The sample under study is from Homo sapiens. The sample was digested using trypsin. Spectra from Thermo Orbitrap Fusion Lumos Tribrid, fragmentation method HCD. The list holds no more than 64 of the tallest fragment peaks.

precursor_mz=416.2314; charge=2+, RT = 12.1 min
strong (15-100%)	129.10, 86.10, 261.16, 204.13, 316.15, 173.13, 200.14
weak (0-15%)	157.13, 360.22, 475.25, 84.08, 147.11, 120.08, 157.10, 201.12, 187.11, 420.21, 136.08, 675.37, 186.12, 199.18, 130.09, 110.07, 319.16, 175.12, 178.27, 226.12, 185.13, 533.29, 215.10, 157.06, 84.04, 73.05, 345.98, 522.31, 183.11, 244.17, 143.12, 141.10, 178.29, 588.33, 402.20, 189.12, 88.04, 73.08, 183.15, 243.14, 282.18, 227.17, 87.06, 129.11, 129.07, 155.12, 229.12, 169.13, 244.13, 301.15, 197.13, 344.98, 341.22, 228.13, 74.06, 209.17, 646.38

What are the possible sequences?
GVSLDVGGK (confident, 99%)

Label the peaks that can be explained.
- 84.08: Imm-K-NH3
- 86.10: Imm-L/I
- 88.04: Imm-D
- 129.10: a2
- 130.09: y1-NH3
- 147.11: y1
- 157.10: b2
- 173.13: internal SL-CO
- 183.11: internal SL-H2O
- 186.12: y2-H2O
- 187.11: y2-NH3
- 201.12: internal SL
- 204.13: y2
- 215.10: internal DV
- 226.12: b3-H2O
- 229.12: internal LD
- 243.14: y3-H2O
- 244.13: b3
- 261.16: y3
- 316.15: internal SLD
- 360.22: y4
- 475.25: y5
- 588.33: y6
- 675.37: y7

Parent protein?
Metalloproteinase inhibitor 2 (TIMP2, P16035), residues 99 to 107.

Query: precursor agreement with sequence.
Taking 416.2322 as the calculated m/z, the error equals -1.8 ppm.